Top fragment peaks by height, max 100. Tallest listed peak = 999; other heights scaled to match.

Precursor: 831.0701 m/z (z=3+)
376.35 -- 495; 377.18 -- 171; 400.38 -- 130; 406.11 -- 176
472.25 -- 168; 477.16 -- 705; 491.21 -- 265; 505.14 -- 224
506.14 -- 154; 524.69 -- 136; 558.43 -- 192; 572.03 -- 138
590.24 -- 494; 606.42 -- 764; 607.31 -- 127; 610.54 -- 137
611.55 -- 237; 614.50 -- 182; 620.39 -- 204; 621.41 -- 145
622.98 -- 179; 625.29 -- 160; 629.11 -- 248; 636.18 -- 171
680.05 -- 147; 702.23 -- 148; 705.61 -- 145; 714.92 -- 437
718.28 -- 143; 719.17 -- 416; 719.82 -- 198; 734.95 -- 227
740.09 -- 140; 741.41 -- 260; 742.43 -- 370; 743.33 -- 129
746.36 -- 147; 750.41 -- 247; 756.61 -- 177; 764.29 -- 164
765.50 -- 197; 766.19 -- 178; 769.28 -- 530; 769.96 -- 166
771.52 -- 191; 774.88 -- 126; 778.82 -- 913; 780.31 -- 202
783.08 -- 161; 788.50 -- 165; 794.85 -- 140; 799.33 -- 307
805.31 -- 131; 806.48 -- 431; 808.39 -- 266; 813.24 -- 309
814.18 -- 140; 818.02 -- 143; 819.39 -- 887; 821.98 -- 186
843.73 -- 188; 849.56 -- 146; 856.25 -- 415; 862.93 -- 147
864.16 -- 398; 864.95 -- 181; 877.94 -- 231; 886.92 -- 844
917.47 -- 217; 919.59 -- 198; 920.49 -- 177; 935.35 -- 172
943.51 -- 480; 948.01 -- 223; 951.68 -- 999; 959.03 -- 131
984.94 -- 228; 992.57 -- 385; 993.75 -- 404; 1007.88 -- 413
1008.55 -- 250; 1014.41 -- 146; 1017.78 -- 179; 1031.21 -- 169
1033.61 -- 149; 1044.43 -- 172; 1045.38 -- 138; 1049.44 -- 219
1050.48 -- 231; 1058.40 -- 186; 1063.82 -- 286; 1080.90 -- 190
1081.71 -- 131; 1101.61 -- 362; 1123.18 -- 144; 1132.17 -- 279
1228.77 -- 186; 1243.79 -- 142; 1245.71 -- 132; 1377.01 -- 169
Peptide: [+42.0106]-TDFALESEGASILTASSYDDK[+229.1629]
Conf.: 0.99
PTMs: acetylation on the N-terminus and a TMT 6/10/11-plex tag on K21
Chemical formula: C105[13C]4H168N23[15N]O42
Cleavages seen: 16 of 20
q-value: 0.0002
Protein match: Intraflagellar Transport Complex (PAPYR_12, A0ABQ8UUN1)
Protein positions: 2-22
Organism: Paratrimastix pyriformis
Measured neutral mass: 2490.188 Da
Stretches of unproven order: T1-F3, S11-I12, L13-T14
Peak annotations: 376.35 is y1, 491.21 is y2, 606.42 is y3, 769.28 is y4, 856.25 is y5, 943.51 is y6, 1014.41 is y7, 1228.77 is y9, 714.92 is y11^2+, 750.41 is y12^2+, 778.82 is y13^2+, 843.73 is y14^2+, 886.92 is y15^2+, 951.68 is y16^2+, 1007.88 is y17^2+, 406.11 is b3, 477.16 is b4, 590.24 is b5, 719.17 is b6, 806.48 is b7, 935.35 is b8, 992.57 is b9, 774.88 is b15^2+, 917.47 is b8-H2O, 377.18 is y1 13C, 607.31 is y3 13C

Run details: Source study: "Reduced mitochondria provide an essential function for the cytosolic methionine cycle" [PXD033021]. Sample from Paratrimastix pyriformis. Recorded for this sample: material: cells; tmt channels: differential centrifugation subcellular fractions (LOPIT). Protease for the digest: trypsin. MS/MS on Orbitrap Fusion, fragmentation by CID. Fragment tolerance: 0.5 m/z.